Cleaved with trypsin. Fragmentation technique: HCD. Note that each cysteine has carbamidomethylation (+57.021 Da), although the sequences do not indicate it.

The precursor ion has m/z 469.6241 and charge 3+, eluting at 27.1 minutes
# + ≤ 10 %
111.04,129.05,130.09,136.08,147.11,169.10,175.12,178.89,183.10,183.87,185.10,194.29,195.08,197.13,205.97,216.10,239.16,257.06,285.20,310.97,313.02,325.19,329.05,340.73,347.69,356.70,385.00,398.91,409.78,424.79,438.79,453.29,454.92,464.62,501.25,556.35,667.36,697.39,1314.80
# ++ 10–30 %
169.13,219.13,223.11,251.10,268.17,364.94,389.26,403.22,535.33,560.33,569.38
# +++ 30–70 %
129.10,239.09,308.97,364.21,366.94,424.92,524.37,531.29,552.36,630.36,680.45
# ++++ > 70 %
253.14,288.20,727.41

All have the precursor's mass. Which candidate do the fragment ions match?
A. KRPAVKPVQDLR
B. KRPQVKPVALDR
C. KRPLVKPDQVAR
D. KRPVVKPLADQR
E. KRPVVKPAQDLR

Final answer: A, KRPAVKPVQDLR.

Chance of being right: 0.99
Fragment matches:
int. PA	169.10
int. PV-CO	169.13
y1+	175.12
int. PV	197.13
b2-NH3+	268.17
b2+	285.20
y2+	288.20
int. PVQ	325.19
b6++	340.73
y6++	364.21
b7++	389.26
y3+	403.22
b8++	438.79
b4+	453.29
a5+	524.37
y4+	531.29
b5-NH3+	535.33
b5+	552.36
b10++	560.33
y5+	630.36
b6+	680.45
y6+	727.41